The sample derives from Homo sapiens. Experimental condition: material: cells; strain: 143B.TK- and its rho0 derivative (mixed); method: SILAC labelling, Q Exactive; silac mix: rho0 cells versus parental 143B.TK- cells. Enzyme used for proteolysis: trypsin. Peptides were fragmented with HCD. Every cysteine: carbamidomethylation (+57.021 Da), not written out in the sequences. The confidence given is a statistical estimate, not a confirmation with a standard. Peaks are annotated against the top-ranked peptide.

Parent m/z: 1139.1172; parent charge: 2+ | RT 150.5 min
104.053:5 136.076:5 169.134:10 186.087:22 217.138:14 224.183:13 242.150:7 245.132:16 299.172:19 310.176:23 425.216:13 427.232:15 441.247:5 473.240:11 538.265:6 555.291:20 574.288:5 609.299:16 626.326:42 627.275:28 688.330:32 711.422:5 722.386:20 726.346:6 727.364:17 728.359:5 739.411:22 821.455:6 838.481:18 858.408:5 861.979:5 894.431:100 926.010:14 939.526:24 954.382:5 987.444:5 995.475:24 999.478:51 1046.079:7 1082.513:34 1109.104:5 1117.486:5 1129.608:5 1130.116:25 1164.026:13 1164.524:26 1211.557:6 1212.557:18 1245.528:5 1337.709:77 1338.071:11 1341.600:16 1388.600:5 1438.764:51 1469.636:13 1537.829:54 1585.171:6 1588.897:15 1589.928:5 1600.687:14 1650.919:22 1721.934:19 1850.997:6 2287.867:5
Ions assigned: 1337.709: y11, 1537.829: y13, 999.478: y8, 1438.764: y12, 626.326: b6, 688.330: y5, 1130.116: p-NH3^2, 939.526: b9, 310.176: y2, 739.411: b7, 1650.919: y14, 186.087: b2, 722.386: b7-NH3, 555.291: b5, 299.172: b3, 1721.934: y15, 838.481: b8, 609.299: b6-NH3, 1588.897: b15, 427.232: b4, 473.240: y3, 242.150: LQ internal, 1046.079: y18^2, 821.455: b8-NH3, 538.265: b5-NH3, 441.247: LQQA internal, 136.076: immonium Y, 574.288: y4, 1129.608: p-H2O^2
Proposed sequence: ANLQQAIVTPLKPVDNTYYK picked at isotope +1
Match probability: 90%
Formula: C104H166N26O31
Monoisotopic mass: 2275.2212 Da
Backbone bonds with an ion: 13 of 19